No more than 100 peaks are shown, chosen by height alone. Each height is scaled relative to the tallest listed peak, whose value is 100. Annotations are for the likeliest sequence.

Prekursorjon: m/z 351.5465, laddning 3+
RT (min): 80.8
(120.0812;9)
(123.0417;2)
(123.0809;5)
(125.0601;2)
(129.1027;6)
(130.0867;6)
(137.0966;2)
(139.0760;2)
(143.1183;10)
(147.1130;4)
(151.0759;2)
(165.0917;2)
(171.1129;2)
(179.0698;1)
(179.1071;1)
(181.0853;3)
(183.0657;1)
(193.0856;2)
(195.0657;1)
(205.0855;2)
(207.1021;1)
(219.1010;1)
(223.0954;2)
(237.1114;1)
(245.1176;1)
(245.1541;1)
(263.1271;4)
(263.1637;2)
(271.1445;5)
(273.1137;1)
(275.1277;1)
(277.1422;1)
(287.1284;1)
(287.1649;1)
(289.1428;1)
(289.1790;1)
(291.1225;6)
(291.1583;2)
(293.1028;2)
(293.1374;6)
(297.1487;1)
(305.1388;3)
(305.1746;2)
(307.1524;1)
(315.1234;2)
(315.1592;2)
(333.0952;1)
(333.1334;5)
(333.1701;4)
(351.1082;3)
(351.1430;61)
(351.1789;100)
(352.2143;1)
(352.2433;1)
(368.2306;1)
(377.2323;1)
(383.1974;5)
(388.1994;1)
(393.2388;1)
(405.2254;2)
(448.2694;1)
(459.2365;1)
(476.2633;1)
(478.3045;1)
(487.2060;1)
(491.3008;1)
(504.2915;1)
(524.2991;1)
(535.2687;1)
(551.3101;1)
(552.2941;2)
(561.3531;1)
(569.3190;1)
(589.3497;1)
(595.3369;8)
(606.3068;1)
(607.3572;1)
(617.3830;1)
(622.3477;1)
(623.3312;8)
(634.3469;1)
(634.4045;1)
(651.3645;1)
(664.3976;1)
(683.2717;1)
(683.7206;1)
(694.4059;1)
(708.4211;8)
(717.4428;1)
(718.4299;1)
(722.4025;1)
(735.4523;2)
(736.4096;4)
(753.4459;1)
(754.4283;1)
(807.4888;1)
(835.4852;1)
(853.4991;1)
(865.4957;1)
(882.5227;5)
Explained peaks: 120.08 = imm. F, 129.10 = y1-H2O, 130.09 = y1-NH3, 143.12 = a2, 147.11 = y1, 171.11 = b2, 368.23 = y6^2, 405.23 = internal FTR, 476.26 = internal TRFA, 478.30 = y4, 491.30 = y8^2, 504.29 = internal VFTR, 552.29 = internal FTRF, 617.38 = y5-NH3, 634.40 = y5, 694.41 = a6, 717.44 = y6-H2O, 718.43 = y6-NH3, 722.40 = b6, 735.45 = y6, 865.50 = y7-NH3, 882.52 = y7
Peptide matches:
  AVFTRFALK, probability 99%
Theoretical neutral mass: 1051.6179 Da
Intensity explained: 16%
From protein: Constitutive coactivator of peroxisome proliferator-activated receptor gamma (FAM120B, Q96EK7)
Protein positions: 138-146
Neutral mass: 1051.618 Da
Order not shown by the fragments: A7-L8

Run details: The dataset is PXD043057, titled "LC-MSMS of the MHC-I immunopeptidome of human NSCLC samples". Organism: Homo sapiens. Conditions of this sample: material: lung tumor tissue; clinical group: non-small cell lung carcinoma; extract: MHC class I immunoprecipitation (W6/32), eluted peptides. No protease was used to prepare these peptides. Instrument: orbitrap.